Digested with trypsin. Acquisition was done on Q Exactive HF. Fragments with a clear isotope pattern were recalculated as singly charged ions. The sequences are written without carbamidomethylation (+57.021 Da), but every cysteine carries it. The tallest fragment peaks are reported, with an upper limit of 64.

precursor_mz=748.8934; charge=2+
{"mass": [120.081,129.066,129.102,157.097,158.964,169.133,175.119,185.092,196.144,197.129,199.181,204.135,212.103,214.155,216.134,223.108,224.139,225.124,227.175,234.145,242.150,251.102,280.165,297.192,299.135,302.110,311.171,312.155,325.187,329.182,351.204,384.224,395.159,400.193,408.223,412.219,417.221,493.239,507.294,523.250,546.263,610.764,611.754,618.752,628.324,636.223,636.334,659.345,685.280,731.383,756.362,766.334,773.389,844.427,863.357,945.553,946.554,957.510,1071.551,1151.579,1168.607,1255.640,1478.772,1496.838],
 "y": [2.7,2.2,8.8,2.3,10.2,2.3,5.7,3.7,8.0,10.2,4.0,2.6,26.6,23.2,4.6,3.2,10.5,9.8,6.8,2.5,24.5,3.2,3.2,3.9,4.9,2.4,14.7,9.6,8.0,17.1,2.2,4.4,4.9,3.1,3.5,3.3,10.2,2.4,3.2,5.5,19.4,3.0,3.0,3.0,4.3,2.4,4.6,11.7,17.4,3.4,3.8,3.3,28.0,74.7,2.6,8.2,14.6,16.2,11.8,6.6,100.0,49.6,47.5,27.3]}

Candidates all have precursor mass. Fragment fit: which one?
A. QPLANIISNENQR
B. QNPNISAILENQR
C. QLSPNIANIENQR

The answer is C, QLSPNIANIENQR. The counts of b and y ions that match are 4 for A, 4 for B and 13 for C.

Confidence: high
Fragment annotation: internal SP-CO at 157.097, y1 at 175.119, internal SP at 185.092, internal PN at 212.103, a2 at 214.155, b2-H2O at 224.139, b2-NH3 at 225.124, b2 at 242.150, internal SPN at 299.135, b3-H2O at 311.171, b3-NH3 at 312.155, internal PNI at 325.187, b3 at 329.182, y3-NH3 at 400.193, b4-H2O at 408.223, internal LSPN at 412.219, y3 at 417.221, b5-NH3 at 523.250, y4 at 546.263, y11(2+) at 628.324, b6-NH3 at 636.334, y5 at 659.345, y6-NH3 at 756.362, y6 at 773.389, y7 at 844.427, y8 at 957.510, y9 at 1071.551, y10-NH3 at 1151.579, y10 at 1168.607, y11 at 1255.640